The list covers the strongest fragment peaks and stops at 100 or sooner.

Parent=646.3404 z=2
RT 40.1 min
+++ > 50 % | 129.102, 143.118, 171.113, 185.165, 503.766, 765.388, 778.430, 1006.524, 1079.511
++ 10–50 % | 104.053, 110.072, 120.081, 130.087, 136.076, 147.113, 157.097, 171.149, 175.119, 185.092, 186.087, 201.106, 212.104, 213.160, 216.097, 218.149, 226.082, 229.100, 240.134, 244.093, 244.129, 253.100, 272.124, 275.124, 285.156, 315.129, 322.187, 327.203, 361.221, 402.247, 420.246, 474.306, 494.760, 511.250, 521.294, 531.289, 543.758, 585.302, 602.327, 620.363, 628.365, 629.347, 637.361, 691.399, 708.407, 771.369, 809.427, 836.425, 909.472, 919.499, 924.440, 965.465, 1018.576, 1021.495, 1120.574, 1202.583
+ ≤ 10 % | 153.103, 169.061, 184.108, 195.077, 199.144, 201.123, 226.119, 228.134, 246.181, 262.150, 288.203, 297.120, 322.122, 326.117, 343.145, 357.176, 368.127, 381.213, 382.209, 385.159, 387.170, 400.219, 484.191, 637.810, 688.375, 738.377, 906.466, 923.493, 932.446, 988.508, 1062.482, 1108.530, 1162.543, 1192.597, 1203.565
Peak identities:
  136.08 immonium Y
  175.12 y1
  185.17 a2
  213.16 b2
  297.12 int NEA-H2O
  315.13 int NEA
  327.20 b3
  357.18 int INE
  402.25 y3
  531.29 y4
  585.30 y5-NH3
  602.33 y5
  765.39 y6
  836.43 y7
  965.47 y8
  1062.48 y9-NH3
  1079.51 y9
  1192.60 y10
Sequence: VINEAYAELNR (confidence 0.90)
PTMs: none | Chemical formula: C56H90N16O19 | Monoisotopic mass: 1290.6568 Da | Error: +7.3 ppm | Matched intensity: 26% | Bonds covered: 9 of 10 | From protein: Protein HflK (hflK, Q1D7J9) | Residues: 245-255 | Species: Myxococcus xanthus | Order not shown by the fragments: L9-N10
Apparently also in the isolation window: VANPMSAVTSSVK/2 at m/z 645.84, with y1 147.11, b2 171.11, y2 246.18, b3 285.16, b4 382.21, y4 420.25, y5 521.29, y6 620.36, y7 691.40, y8 778.43, y9 909.47, y10 1006.52, y11 1120.57

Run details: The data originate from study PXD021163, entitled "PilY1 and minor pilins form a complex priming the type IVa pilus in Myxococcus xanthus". Material from Myxococcus xanthus DK 1622 was analysed. Conditions of this sample: strain: DK1622 derivative. For digestion, trypsin was used. Tandem mass spectra were obtained on Q Exactive.